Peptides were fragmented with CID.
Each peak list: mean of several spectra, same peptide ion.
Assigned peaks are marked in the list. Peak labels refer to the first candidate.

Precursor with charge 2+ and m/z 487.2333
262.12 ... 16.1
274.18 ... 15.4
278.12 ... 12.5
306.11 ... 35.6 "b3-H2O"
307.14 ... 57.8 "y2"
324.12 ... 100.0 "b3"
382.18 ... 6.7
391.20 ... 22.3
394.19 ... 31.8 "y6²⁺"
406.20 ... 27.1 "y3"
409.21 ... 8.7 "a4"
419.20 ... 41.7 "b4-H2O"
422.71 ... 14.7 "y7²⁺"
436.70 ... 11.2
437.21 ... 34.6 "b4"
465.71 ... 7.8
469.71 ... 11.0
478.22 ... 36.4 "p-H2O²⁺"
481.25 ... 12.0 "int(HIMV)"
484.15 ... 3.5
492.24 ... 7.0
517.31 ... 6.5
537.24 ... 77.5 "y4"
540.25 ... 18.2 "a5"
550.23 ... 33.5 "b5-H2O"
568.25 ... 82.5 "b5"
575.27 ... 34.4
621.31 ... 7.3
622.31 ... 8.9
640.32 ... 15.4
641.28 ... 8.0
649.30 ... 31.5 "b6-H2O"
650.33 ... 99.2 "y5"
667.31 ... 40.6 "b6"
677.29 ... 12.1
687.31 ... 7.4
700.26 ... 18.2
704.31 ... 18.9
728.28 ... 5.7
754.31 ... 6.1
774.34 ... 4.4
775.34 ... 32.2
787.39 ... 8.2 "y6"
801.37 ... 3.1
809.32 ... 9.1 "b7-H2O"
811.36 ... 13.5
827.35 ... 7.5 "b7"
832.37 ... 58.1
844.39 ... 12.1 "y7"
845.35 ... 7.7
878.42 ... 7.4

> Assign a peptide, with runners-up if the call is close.
EGHIMVC[Carbamidomethyl]K
ID confidence: 0.99
Alternatives: none

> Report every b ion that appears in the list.
b3, b4, b5, b6 and b7.

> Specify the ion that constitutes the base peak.
m/z 324.12 is labelled b3, which refers to the first 3 residues (EGH), charge 1+.